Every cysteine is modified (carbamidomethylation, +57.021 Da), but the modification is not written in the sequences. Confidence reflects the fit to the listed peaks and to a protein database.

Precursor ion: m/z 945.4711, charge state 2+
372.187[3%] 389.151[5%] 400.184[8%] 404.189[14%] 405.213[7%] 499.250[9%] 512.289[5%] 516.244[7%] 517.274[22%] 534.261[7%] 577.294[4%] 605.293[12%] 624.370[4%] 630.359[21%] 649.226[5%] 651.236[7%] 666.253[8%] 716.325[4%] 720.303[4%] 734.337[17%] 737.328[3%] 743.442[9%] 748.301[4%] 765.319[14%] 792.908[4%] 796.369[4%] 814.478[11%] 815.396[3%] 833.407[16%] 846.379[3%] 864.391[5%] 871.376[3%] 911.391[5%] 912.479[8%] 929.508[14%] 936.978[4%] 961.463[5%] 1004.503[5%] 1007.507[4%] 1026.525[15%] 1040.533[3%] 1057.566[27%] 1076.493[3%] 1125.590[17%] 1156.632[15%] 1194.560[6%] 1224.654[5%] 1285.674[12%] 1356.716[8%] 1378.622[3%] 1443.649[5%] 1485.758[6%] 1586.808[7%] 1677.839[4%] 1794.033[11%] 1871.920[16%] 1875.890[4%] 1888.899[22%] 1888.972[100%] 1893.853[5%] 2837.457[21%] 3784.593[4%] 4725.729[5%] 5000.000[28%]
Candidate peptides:
1) FGVTEAEVQDALLLNDR (confidence 90%)
Modified residues: none | Theoretical neutral mass: 1888.9531 Da | Precursor error: -13.4 ppm | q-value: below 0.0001 | Observed mass: 1888.928 Da
Fragment assignments: 404.19 is y3; 517.27 is y4; 630.36 is y5; 743.44 is y6; 814.48 is y7; 929.51 is y8; 1057.57 is y9; 1156.63 is y10; 1285.67 is y11; 1356.72 is y12; 1485.76 is y13; 1586.81 is y14; 405.21 is b4; 534.26 is b5; 605.29 is b6; 734.34 is b7; 833.41 is b8; 961.46 is b9; 1076.49 is b10; 912.48 is y8-NH3; 1040.53 is y9-NH3; 516.24 is b5-H2O; 716.33 is b7-H2O; 815.40 is b8-H2O; 936.98 is p-NH3^2+

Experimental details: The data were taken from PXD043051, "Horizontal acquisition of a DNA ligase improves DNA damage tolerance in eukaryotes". The sample was prepared from Adineta vaga. Conditions of this sample: material: whole animal soluble protein extract. Proteins were proteolysed with trypsin. MS/MS acquired on timsTOF Pro.